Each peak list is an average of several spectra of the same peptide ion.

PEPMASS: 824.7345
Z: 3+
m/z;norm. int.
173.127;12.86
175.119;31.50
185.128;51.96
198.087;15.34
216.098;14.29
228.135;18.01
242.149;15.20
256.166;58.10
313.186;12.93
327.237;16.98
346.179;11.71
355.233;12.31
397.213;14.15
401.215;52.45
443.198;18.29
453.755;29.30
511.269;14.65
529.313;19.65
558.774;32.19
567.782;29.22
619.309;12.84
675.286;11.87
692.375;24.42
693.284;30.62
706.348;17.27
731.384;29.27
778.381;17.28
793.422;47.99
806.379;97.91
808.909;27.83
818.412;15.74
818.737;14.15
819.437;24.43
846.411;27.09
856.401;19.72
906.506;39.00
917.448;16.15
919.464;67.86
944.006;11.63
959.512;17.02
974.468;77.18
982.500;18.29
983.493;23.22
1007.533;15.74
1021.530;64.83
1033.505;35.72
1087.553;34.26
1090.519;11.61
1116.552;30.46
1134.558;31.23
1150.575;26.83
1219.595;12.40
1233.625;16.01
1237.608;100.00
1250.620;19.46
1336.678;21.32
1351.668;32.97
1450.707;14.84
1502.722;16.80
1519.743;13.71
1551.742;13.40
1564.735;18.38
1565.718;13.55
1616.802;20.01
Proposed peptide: RGN[Deamidated]DYSILN[Deamidated]TVSEN[Deamidated]LTYKPER (confidence 75%) or R[Deamidated]GN[Deamidated]DYSILNTVSEN[Deamidated]LTYKPER (confidence 20%)
These differ only in where the modification sits.
From protein: Argininosuccinate synthase (argG, P0A6E4); Position in protein: 366-386; Species: Escherichia coli
Interpreted peaks (best match): {"y1": 175.119, "y6^2+": 397.213, "y3": 401.215, "y7^2+": 453.755, "y8^2+": 511.269, "y4": 529.313, "y10^2+": 619.309, "y5": 692.375, "y6": 793.422, "precursor-18^3+": 818.737, "y7": 906.506, "y8": 1021.530, "y9": 1150.575, "y10-18": 1219.595, "y10": 1237.608, "y11": 1336.678}

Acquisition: Derived from Escherichia coli. The fragments were produced by HCD.